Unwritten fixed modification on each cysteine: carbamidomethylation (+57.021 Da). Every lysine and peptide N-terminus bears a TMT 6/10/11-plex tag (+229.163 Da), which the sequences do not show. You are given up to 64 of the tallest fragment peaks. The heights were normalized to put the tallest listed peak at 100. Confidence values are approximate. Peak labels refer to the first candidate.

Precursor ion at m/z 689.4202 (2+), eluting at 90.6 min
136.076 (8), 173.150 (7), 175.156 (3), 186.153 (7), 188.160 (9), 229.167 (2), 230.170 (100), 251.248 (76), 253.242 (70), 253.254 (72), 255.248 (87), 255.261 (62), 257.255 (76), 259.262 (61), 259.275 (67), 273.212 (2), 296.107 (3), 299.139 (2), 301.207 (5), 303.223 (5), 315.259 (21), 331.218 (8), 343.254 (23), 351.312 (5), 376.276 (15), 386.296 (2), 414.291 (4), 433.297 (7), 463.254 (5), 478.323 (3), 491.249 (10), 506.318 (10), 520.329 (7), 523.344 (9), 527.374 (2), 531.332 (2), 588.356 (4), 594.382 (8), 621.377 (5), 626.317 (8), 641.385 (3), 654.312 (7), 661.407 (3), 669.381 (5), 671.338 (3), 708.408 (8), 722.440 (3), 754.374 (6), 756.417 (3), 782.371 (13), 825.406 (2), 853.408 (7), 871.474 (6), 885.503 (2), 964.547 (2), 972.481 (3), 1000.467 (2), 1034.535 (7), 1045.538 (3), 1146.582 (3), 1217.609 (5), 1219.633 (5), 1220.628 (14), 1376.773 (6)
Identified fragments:
- 230.170: intact tag
- 376.276: y1
- 433.297: y2
- 301.207: b1
- 414.291: b2
- 273.212: a1
- 964.547: y7
- 527.374: b3
- 386.296: a2
Proposed sequence: ALITTSEGK
Posterior probability: 90%
Alternatives: n/a
Precursor mass error: -1.6 ppm; Backbone bonds with an ion: 5 of 8; Observed mass: 1376.826 Da
Probable second peptide in the scan: IYYSTSGK (2+), giving b2 506.318, y3 520.329, y4 621.377, b3 669.381, y5 708.408, b4 756.417, y6 871.474, y7 1034.535

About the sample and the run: The sample was sourced from Mytilus galloprovincialis. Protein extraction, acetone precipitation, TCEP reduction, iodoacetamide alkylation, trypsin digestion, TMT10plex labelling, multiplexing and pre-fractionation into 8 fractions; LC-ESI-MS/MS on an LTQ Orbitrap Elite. Sample conditions: material: oocytes; multiplexed conditions: seawater control, DMSO 1.5 M, ethylene glycol 1.5 M, each cryoprotectant with flash freezing or monitored slow freezing; fraction: 5. Protease used: trypsin. Instrument | LTQ Orbitrap Elite.